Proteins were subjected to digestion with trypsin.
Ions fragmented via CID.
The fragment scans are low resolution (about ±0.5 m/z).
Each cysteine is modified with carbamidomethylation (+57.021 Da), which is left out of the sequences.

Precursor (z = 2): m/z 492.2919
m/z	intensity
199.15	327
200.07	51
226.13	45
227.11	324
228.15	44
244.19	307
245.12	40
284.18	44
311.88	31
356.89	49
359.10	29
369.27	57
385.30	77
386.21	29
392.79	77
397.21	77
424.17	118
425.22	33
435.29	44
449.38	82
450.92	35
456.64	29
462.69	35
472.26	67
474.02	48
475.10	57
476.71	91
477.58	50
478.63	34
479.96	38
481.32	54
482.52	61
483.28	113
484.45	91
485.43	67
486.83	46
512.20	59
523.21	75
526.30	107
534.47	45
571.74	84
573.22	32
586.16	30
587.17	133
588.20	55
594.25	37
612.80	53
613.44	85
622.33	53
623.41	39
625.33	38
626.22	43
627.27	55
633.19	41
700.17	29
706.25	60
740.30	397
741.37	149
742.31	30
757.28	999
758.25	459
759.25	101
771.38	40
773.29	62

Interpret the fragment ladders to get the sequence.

The 2+ precursor ion, m/z 492.2919, has neutral mass 982.569 Da.

y ladder, read from the C-terminal end, beginning with water plus a proton (19.018):
y2 244.19: +225.17 = tentatively K/Q + P, order unknown
y3 359.10: +114.91 = D
y4 472.26: +113.16 = L/I
y5 587.17: +114.91 = D
y7 757.28: +170.11 = tentatively A + V, or G + L/I, order unknown
From the last y ion to the whole peptide (MH+): 226.30 = tentatively E + P, or L/I + L/I, order unknown

b series from the N-terminal end, starting value H+ (1.007):
b2 227.11: +226.10 = tentatively E + P, or L/I + L/I, order unknown
b3 284.18: +57.07 = G
b4 397.21: +113.03 = L/I
b5 512.20: +114.99 = D
b6 625.33: +113.13 = L/I
b7 740.30: +114.97 = D
Step from the last b ion to MH+ less water: 225.27 = tentatively K/Q + P, order unknown

Putting the steps together: [226.10]GLDLD[225.17]. This is not a full sequence. Mass does not tell L from I, so L stands for either.

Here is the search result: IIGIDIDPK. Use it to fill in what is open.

Gap 226.10 -> II (226.168)
Gap 225.17 -> PK (225.148)
Calculated mass 982.570 Da; observed 982.569 Da.

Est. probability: 0.99
Identified fragments: y2 +PK 244.19, y3 +D 359.10, y4 +I 472.26, y5 +D 587.17, y7 +GI 757.28, b2 +II 227.11, b3 +G 284.18, b4 +I 397.21, b5 +D 512.20, b6 +I 625.33, b7 +D 740.30, y2-H2O 226.13, a2 199.15, parent-H2O^2+ 483.28, y5 isotope 588.20, b7 isotope 741.37, y7 isotope 758.25